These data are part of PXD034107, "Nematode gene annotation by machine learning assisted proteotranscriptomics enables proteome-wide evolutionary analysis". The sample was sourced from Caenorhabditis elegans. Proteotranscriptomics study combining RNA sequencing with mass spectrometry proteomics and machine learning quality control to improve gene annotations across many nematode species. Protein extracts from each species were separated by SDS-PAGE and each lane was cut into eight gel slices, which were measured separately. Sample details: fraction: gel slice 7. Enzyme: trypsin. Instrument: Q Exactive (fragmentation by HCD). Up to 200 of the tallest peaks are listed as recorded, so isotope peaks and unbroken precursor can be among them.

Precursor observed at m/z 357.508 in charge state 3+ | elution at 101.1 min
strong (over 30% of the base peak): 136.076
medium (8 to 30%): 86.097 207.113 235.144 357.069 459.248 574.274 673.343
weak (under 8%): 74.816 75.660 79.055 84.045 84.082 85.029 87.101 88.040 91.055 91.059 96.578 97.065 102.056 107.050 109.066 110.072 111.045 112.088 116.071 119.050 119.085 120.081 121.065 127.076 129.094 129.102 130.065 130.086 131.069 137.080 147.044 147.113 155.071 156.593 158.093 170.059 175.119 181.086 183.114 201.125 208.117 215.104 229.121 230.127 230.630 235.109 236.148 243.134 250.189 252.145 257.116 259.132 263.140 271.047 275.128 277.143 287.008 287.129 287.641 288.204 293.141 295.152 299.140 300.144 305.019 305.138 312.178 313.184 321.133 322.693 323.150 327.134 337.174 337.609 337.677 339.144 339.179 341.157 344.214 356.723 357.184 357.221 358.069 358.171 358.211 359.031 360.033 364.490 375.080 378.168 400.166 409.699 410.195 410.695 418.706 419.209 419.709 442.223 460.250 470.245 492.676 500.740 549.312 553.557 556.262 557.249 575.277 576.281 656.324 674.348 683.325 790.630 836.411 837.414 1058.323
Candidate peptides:
1) AYYVDFHR | 99%
PTMs: none; Calculated mass: 1069.4981 Da; Intensity explained: 77%; Backbone bonds with an ion: 6 of 7; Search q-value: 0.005; Species: Caenorhabditis elegans; Measured neutral mass: 1069.502 Da; Specificity: one end was not made by the enzyme; Order not fixed by the main ion series: A1-Y2
Fragment annotation: {"88.040": "imm D", "110.072": "imm H", "112.088": "imm R-NH3", "120.081": "imm F", "136.076": "imm Y", "137.080": "imm Y M+1", "156.593": "y2++", "158.093": "y1-NH3", "175.119": "y1", "207.113": "a2", "208.117": "a2 M+1", "215.104": "internal VD", "230.127": "y3++", "230.630": "y3++ M+1", "235.109": "b2", "235.144": "internal YV-CO", "236.148": "internal YV-CO M+1", "263.140": "internal YV", "287.641": "y4++", "295.152": "y2-NH3", "299.140": "internal YY-CO", "300.144": "internal YY-CO M+1", "312.178": "y2", "313.184": "y2 M+1", "327.134": "internal YY", "337.174": "y5++", "337.677": "y5++ M+1", "378.168": "internal YVD", "409.699": "y6-H2O++", "410.195": "y6-NH3++", "410.695": "y6-NH3++ M+1", "418.706": "y6++", "419.209": "y6++ M+1", "419.709": "y6++ M+2", "442.223": "y3-NH3", "459.248": "y3", "460.250": "y3 M+1", "556.262": "y4-H2O", "557.249": "y4-NH3", "574.274": "y4", "575.277": "y4 M+1", "576.281": "y4 M+2", "673.343": "y5", "674.348": "y5 M+1", "836.411": "y6", "837.414": "y6 M+1"}